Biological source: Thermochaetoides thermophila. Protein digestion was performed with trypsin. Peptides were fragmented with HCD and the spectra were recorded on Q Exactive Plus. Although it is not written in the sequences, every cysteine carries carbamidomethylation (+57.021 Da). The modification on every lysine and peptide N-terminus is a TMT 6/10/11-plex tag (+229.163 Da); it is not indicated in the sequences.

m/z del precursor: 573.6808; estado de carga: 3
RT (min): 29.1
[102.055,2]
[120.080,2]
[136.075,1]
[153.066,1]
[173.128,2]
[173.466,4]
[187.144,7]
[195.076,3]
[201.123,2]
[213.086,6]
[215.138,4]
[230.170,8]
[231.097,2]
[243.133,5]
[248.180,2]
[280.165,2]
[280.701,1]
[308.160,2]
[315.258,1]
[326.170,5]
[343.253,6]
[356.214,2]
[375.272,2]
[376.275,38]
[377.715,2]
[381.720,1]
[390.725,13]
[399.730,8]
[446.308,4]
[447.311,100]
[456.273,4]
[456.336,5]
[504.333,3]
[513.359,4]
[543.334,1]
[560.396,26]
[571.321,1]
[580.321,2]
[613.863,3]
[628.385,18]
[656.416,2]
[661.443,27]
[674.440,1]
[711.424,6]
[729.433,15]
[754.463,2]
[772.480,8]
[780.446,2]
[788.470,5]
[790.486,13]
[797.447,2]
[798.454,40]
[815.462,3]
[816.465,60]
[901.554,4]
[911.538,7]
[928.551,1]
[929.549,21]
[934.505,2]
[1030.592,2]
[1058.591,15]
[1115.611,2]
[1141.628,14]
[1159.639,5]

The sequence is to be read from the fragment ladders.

The precursor sits at m/z 573.6808 with charge 3+, so the neutral mass is 1718.021 Da.

The y ladder begins at 19.018 (water plus a proton) and is read from the C-terminus:
y1 376.275: +357.257 = K(+229.16)
y2 447.311: +71.036 = A
y3 560.396: +113.085 = L/I
y4 661.443: +101.047 = T
y5 790.486: +129.043 = E
MH+ - last y ion: 928.54 = residues left unassigned

b series from the N-terminal end, starting value H+ (1.007):
b1 343.253: +342.246 = L/I with the terminal +229.16
b2 456.336: +113.083 = L/I
b3 513.359: +57.023 = G
b4 628.385: +115.026 = D
b5 729.433: +101.048 = T
b6 816.465: +87.032 = S
b7 929.549: +113.084 = L/I
b8 1058.591: +129.042 = E
b9 1159.639: +101.048 = T
Final b -> MH+ less water: 541.38 = residues left unassigned

Matched peptide: ILGDTSLETLAK. Calculated mass: 1718.023 Da. The masses do not tell L from I, so that choice is not read from the ladders.

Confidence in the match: 0.99
Peak labels:
m/z 376.275: y1
m/z 447.311: y2
m/z 560.396: y3
m/z 280.701: y3++
m/z 661.443: y4
m/z 790.486: y5
m/z 343.253: b1
m/z 456.336: b2
m/z 513.359: b3
m/z 628.385: b4
m/z 729.433: b5
m/z 816.465: b6
m/z 929.549: b7
m/z 1058.591: b8
m/z 1159.639: b9
m/z 772.480: y5-H2O
m/z 711.424: b5-H2O
m/z 798.454: b6-H2O
m/z 911.538: b7-H2O
m/z 1141.628: b9-H2O
m/z 315.258: a1
m/z 788.470: a6
m/z 901.554: a7
m/z 1030.592: a8
m/z 173.128: SL-CO internal
m/z 187.144: TL-CO internal
m/z 201.123: SL internal
m/z 213.086: ET-H2O internal
m/z 215.138: TL internal
m/z 231.097: ET internal
m/z 243.133: LE internal
m/z 102.055: E immonium
m/z 230.170: whole tag